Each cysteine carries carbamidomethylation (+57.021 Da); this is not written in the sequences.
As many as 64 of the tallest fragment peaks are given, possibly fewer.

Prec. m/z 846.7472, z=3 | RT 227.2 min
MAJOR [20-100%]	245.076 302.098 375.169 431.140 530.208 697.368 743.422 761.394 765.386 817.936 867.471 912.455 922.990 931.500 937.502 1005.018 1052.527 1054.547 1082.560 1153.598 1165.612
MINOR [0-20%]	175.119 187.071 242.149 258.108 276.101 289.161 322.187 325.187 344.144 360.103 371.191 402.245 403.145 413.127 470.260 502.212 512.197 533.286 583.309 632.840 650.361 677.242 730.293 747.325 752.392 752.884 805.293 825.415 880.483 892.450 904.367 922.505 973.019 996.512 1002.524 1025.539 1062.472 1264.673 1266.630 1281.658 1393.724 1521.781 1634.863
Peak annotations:
- y1 +R, 175.119
- y2 +N, 289.161
- y3 +L, 402.245
- y4 +M, 533.286
- y6 +PI, 743.422
- y7 +H, 880.483
- y8 +G, 937.502
- y9 +D, 1052.527
- y10 +I, 1165.612
- y10²⁺, 583.309
- y11 +V, 1264.673
- y11²⁺, 632.840
- y12 +E, 1393.724
- y12²⁺, 697.368
- y13 +Q, 1521.781
- y13²⁺, 761.394
- y14 +L, 1634.863
- y14²⁺, 817.936
- y15²⁺ +V, 867.471
- y16²⁺ +Q, 931.500
- y17²⁺ +M(+15.99), 1005.018
- y18²⁺ +V, 1054.547
- b2 +AD, 187.071
- b3 +D, 302.098
- b4 +E, 431.140
- b5 +V, 530.208
- b6 +M(+15.99), 677.242
- b8 +QV, 904.367
- y13-H2O²⁺, 752.392
- y13-NH3²⁺, 752.884
- y16-NH3²⁺, 922.990
- y17-CH4SO²⁺, 973.019
- y17-NH3²⁺, 996.512
- b4-H2O, 413.127
- b5-H2O, 512.197
- a4, 403.145
- a5, 502.212
- precursor-CH4SO³⁺, 825.415
- int LQ, 242.149
- int DE, 245.076
- int QE, 258.108
- int M(+15.99)Q, 276.101
- int DEV, 344.144
- int DDE, 360.103
- int LQE, 371.191
- int VM(+15.99)Q, 375.169
- int VLQE, 470.260
Proposed peptide: ADDEVM(+15.99)QVLQEVIDGHPIMLNR, firm
Mods: oxidation on M6 | Elemental formula: C107H176N30O37S2 | Calculated mass: 2537.2254 Da | Mass error: -2.2 ppm | Explained intensity: 80% | Bond coverage: 19 of 21 | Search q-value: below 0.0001 | Residues the ladder does not order: A1-D2, P17-I18

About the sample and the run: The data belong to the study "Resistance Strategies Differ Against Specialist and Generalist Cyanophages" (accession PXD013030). Conditions of this sample: organism: Synechococcus; treatment: uninfected. The peptides come from proteins digested with trypsin. Acquired on Q Exactive with HCD.